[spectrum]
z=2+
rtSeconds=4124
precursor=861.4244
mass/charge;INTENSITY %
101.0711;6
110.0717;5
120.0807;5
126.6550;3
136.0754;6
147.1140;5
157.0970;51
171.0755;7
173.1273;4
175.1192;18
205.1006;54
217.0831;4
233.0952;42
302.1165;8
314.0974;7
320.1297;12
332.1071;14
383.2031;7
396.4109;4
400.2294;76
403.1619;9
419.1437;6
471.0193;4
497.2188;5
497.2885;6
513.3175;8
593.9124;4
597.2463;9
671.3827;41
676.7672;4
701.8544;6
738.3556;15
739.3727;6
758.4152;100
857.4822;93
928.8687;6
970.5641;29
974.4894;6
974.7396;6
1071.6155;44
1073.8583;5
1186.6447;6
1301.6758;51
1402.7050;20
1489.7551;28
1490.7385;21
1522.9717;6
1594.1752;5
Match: TMSTN[+0.9840]DTIVSGTLPQR
Probability correct: 99%
Elemental formula: C70H120N20O28S
Calculated monoisotopic mass: 1720.8302 Da
Intensity explained: 78%
Bond coverage: 12 of 15
From protein: Fatty acid synthase (FASN, P49327)
Position in protein: 2072-2087
Measured neutral mass: 1720.834 Da
Assignments:
758.4152: y7
857.4822: y8
400.2294: y3
205.1006: a2
1301.6758: y12
1071.6155: y10
233.0952: b2
671.3827: y6
970.5641: y9
1489.7551: y14
1402.7050: y13
175.1192: y1
332.1071: internal TN[+0.9840]D
320.1297: b3
403.1619: b4-H2O
302.1165: b3-H2O
513.3175: y4
383.2031: y3-NH3
314.0974: internal TN[+0.9840]D-H2O
1186.6447: y11
101.0711: immonium Q
701.8544: y13 2+
419.1437: internal STN[+0.9840]D
217.0831: internal TN[+0.9840]

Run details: Taxon: Homo sapiens. The sample: method: Q Exactive, LC-MS/MS. Fragmentation: HCD.